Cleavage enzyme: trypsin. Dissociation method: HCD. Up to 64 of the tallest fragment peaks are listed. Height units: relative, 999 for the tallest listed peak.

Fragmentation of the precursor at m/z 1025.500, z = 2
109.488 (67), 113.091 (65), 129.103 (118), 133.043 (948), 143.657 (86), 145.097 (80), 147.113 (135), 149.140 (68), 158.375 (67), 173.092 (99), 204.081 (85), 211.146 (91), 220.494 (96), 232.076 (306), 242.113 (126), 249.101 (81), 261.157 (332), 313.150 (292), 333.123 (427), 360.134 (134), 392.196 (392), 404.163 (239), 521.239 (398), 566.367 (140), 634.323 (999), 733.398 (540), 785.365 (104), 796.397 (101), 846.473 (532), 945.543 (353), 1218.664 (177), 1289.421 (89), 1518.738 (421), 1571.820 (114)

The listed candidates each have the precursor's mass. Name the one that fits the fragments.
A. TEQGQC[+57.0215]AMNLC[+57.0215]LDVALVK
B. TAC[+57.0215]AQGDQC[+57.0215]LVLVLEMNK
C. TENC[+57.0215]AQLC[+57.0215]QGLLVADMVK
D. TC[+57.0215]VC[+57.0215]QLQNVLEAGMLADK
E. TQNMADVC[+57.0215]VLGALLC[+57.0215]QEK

B, that is, TAC[+57.0215]AQGDQC[+57.0215]LVLVLEMNK.

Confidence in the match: highly likely
Matched peaks:
* 129.103 = y1-H2O
* 133.043 = imm. C(cam)
* 145.097 = a2
* 147.113 = y1
* 173.092 = b2
* 204.081 = int AC[+57.0215]-CO
* 232.076 = int AC[+57.0215]
* 261.157 = y2
* 333.123 = b3
* 360.134 = int C[+57.0215]AQ
* 392.196 = y3
* 404.163 = b4
* 521.239 = y4
* 634.323 = y5
* 733.398 = y6
* 846.473 = y7
* 945.543 = y8
* 1218.664 = y10